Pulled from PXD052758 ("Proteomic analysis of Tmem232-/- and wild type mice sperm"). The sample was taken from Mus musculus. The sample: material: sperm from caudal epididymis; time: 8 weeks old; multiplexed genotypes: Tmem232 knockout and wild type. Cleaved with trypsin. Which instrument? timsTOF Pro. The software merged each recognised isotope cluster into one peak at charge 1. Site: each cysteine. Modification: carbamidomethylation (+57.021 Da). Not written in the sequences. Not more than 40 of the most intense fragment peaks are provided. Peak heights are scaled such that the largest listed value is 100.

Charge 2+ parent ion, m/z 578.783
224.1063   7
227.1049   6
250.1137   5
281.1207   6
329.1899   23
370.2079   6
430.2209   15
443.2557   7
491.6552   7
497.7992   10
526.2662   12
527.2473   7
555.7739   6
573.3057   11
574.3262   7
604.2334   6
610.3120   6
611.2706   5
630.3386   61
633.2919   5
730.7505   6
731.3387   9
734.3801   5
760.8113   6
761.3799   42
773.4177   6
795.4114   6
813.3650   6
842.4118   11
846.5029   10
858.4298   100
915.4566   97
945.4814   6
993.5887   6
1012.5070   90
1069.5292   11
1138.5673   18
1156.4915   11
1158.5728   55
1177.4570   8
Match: SGPGPMGLMGPR
Chance of being right: 99%
Competing matches: none close
Modifications: none | Calculated mass: 1155.5529 Da | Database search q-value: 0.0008 | Protein match: Collagen alpha-2(I) chain (Col1a2, Q01149) | Position in protein: 94-105 | Measured neutral mass: 1155.551 Da
Annotation:
329.1899 → y3
630.3386 → y6
761.3799 → y7
858.4298 → y8
915.4566 → y9
1012.5070 → y10
1069.5292 → y11
224.1063 → b3-H2O